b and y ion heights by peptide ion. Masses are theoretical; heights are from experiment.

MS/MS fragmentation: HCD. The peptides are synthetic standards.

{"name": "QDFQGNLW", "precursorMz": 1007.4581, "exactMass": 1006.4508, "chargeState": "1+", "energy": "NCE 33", "mz": [205.097,244.093,318.181,391.161,519.220,576.241,690.284,803.368], "intensity": [15,59,22,100,12,16,14,9], "label": ["y1","b2","y2","b3","b4","b5","b6","b7"]}

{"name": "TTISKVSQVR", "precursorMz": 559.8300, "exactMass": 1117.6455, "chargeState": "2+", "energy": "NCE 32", "mz": [175.119,203.103,274.187,316.187,358.724,402.240,402.246,403.219,458.782,489.278,509.306,531.314,588.346,630.382,716.441,803.473,916.557,1017.605], "intensity": [6,28,2,2,7,22,22,4,24,32,14,1,58,4,31,100,34,2], "label": ["y1","b2","y2","b3","y6++","y7++","y3","b4","y8++","y4","y9++","b5","y5","b6","y6","y7","y8","y9"]}

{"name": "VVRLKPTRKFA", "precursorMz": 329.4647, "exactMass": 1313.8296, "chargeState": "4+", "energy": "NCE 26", "mz": [199.144,237.123,240.478,355.245,360.214,372.905,405.928,409.268,424.261,596.424,622.367,719.420], "intensity": [1,1,1,3,20,12,100,2,2,3,5,8], "label": ["b2","y2","y6+++","b3","y6++","y9+++","y10+++","b10+++","y7++","b5","y5","y6"]}

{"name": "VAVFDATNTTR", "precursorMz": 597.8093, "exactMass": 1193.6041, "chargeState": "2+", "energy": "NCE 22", "mz": [171.113,175.119,270.181,276.167,377.214,417.250,463.222,491.257,512.757,532.277,548.275,592.305,603.314,663.342,704.361,778.369,925.437,1024.506,1095.543], "intensity": [91,15,90,6,8,18,16,27,88,15,19,66,11,37,11,80,100,34,6], "label": ["b2","y1","b3","y2","y3","b4","y8++","y4","y9++","b5","y10++","y5","b6","y6","b7","y7","y8","y9","y10"]}

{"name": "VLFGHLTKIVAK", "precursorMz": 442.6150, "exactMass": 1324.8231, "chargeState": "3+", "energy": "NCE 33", "mz": [147.113,213.160,218.150,317.218,330.226,430.302,448.771,455.298,483.808,505.313,554.309,557.343,558.397,613.885,659.445,772.529,896.535,909.588,966.609,1009.619], "intensity": [63,42,82,37,2,17,4,58,57,3,3,100,9,42,46,49,18,6,9,10], "label": ["y1","b2","y2","y3","y6++","y4","b8++","y8++","y9++","b9++","b5","y10++","y5","y11++","y6","y7","b8","y8","y9","b9"]}

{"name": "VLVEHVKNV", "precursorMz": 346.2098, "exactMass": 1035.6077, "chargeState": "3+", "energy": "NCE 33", "mz": [118.086,213.160,232.129,298.679,360.224,363.201,412.735,459.293,469.277,578.330,596.352,725.394,824.462], "intensity": [27,70,37,39,100,23,19,33,15,33,38,43,9], "label": ["y1","b2","y2","y5++","y3","y6++","y7++","y4","y8++","b5","y5","y6","y7"]}

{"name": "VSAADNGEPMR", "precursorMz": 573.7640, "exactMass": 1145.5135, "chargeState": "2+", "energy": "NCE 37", "mz": [175.119,187.108,258.145,403.212,589.276,703.319,818.346,889.383,960.420,1047.452], "intensity": [45,32,27,100,40,97,80,71,50,68], "label": ["y1","b2","b3","y3","y5","y6","y7","y8","y9","y10"]}

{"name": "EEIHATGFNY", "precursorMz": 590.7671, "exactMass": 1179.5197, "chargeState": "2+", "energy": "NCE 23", "mz": [182.081,259.092,296.124,369.674,443.193,500.230,580.273,601.262,681.320,738.342,809.358,885.410,922.442,999.453], "intensity": [90,8,60,1,7,44,11,3,18,15,3,87,9,100], "label": ["y1","b2","y2","b7++","y3","b9++","b5","y5","b6","b7","y7","b8","y8","b9"]}

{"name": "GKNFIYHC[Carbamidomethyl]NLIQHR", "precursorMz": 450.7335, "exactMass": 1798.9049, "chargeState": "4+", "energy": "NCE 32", "mz": [156.593,175.119,186.124,220.622,277.164,300.167,312.178,333.706,359.851,362.195,390.727,414.205,430.724,440.236,447.235,470.743,500.922,510.740,539.272,553.320,560.319,567.761,620.804,624.303,666.405,677.346,723.382,750.880,780.448,860.441,940.478,1077.537,1134.515], "intensity": [3,25,18,2,2,5,31,1,2,1,1,4,3,100,8,6,2,3,26,21,5,42,18,13,3,12,2,3,5,1,8,1,1], "label": ["y2++","y1","b2","y3++","y4++","b3","y2","y5++","y8+++","b6++","y6++","y9+++","b7++","y3","b4","y7++","y11+++","b8++","y8++","y4","b5","b9++","y9++","b10++","y5","y10++","b6","y11++","y6","b7","y7","y8","b9"]}

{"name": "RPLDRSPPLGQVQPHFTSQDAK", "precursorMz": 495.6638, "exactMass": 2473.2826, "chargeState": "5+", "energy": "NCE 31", "mz": [147.113,218.150,241.640,242.473,254.161,274.824,307.175,319.690,333.177,363.206,363.877,411.733,460.259,467.225,482.272,515.751,516.801,545.312,548.267,579.781,609.332,609.341,629.315,649.315,658.875,693.344,721.855,796.384,933.442,1030.495], "intensity": [19,25,4,3,32,3,3,7,5,100,2,38,9,18,4,44,44,41,6,3,46,46,14,12,5,6,22,15,7,30], "label": ["y1","y2","b4++","b6+++","b2","b7+++","b8+++","b5++","y3","b6++","b10+++","b7++","b8++","y8++","b4","y9++","b9++","b10++","y5","y10++","b16+++","b11++","y11++","y6","b12++","y12++","y13++","y7","y8","y9"]}

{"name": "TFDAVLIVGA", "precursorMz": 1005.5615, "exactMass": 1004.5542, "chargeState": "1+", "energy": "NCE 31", "mz": [246.145,249.123,364.150,435.187,534.256,647.340,760.424], "intensity": [12,24,64,100,92,76,15], "label": ["y3","b2","b3","b4","b5","b6","b7"]}

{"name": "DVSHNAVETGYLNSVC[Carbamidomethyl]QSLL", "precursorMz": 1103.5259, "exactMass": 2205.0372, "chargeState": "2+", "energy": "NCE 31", "mz": [132.102,215.103,245.186,332.218,439.194,460.277,505.731,553.237,587.262,620.307,624.274,643.804,700.826,719.376,723.342,744.342,793.876,806.408,852.385,873.891,920.451,953.432,981.437,1010.454,1033.535,1173.517,1286.601,1354.667,1400.644,1487.676,1586.745], "intensity": [2,2,11,2,15,15,2,35,15,40,73,12,5,6,100,35,4,4,73,7,7,28,11,29,6,54,37,4,16,7,4], "label": ["y1","b2","y2","y3","b4","y4","b10++","b5","b11++","y5","b6","b12++","b13++","y6","b7","b14++","b15++","y7","b8","b16++","y8","b9","b18++","b10","y9","b11","b12","y12","b13","b14","b15"]}

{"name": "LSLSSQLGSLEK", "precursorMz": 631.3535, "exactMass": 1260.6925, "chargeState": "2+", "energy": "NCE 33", "mz": [147.113,201.123,276.155,314.207,387.721,389.239,401.239,431.237,476.271,531.295,533.293,616.330,646.377,774.436,786.436,861.468,948.500,1061.584,1148.616], "intensity": [15,60,8,3,1,7,5,2,11,4,44,3,32,15,1,52,100,36,36], "label": ["y1","b2","y2","b3","y7++","y3","b4","y8++","y4","y10++","y5","b6","y6","y7","b8","y8","y9","y10","y11"]}

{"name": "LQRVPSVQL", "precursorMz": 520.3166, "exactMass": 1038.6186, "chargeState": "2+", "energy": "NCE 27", "mz": [132.102,242.150,249.163,260.160,297.690,341.206,359.229,390.740,398.251,446.261,454.769,463.775,497.319,543.314,594.372,642.382,681.404,780.473,798.483,908.531,926.542], "intensity": [13,52,1,41,3,15,4,33,12,15,100,3,41,18,3,2,27,98,10,18,3], "label": ["y1","b2","b4++","y2","b5++","b6++","y3","b7++","b3","y4","b8++","y8++","b4","y5","b5","y6","b6","b7","y7","b8","y8"]}